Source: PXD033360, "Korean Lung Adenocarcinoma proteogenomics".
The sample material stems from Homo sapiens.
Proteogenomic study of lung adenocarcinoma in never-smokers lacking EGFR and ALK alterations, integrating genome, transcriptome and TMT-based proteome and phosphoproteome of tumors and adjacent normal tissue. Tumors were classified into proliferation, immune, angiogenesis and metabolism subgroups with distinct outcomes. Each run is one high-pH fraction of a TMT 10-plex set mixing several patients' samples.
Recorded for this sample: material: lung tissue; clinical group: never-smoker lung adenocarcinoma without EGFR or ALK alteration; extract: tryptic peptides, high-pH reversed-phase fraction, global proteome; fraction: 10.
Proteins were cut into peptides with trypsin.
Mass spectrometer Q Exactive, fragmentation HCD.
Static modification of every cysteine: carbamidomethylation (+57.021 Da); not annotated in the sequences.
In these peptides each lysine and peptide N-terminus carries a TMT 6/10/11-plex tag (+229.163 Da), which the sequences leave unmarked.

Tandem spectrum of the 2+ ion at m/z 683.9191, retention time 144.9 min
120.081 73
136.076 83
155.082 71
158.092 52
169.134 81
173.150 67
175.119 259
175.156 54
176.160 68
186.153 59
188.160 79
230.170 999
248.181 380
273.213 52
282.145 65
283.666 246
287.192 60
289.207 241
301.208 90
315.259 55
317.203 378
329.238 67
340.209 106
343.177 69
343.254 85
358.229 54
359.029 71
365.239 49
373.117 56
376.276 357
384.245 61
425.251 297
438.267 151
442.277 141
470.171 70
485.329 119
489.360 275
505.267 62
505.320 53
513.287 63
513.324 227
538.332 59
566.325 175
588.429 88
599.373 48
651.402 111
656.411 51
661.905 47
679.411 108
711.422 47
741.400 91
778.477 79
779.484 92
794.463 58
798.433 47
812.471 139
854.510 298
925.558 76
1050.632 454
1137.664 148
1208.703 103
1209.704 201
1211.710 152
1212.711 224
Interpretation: SPVPTTLPGLR (confidence 99%)
Monoisotopic mass: 1365.8183 Da; Error: +3.9 ppm; Matched intensity: 44%; Measured neutral mass: 1365.824 Da
Matched peaks: y1-NH3+ at 158.092, y1+ at 175.119, cleaved tag at 230.170, a1+ at 289.207, b1+ at 317.203, y4-NH3+ at 425.251, y4+ at 442.277, a3+ at 485.329, b3+ at 513.324, y5-NH3+ at 538.332, y6+ at 656.411, b5+ at 711.422, b6-H2O+ at 794.463, b6+ at 812.471, y8+ at 854.510, b7+ at 925.558, y10+ at 1050.632